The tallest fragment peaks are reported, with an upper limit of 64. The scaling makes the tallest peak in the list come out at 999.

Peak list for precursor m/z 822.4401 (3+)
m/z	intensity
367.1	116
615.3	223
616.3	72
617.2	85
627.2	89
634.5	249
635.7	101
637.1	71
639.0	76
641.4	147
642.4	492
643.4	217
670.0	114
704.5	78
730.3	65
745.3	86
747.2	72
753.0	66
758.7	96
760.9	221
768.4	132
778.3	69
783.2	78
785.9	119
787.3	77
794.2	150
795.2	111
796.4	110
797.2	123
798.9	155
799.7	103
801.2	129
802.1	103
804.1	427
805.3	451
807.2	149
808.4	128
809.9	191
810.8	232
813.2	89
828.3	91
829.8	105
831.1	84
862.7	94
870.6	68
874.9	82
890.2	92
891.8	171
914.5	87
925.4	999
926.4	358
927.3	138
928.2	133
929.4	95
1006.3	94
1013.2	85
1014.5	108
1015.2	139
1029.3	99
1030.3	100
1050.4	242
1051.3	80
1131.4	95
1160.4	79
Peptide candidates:
  IGLVQQEPALFAASIFDNIAYGK	good, 90%
Mods: none
Precursor mass error: -0.7 ppm
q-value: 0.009
Observed mass: 2464.298 Da
Ions assigned:
| m/z | ion |
|---|---|
| 367.1 | y3 |
| 801.2 | y15^2 |
| 768.4 | b7 |
| 634.5 | b12^2 |
| 670.0 | b13^2 |
| 1014.5 | b19^2 |
| 1050.4 | b20^2 |
| 1160.4 | b22^2 |
| 704.5 | b14-H2O^2 |

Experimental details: Protease used: trypsin. How were the ions fragmented? By CID. Fragment m/z values are accurate only to about 0.5.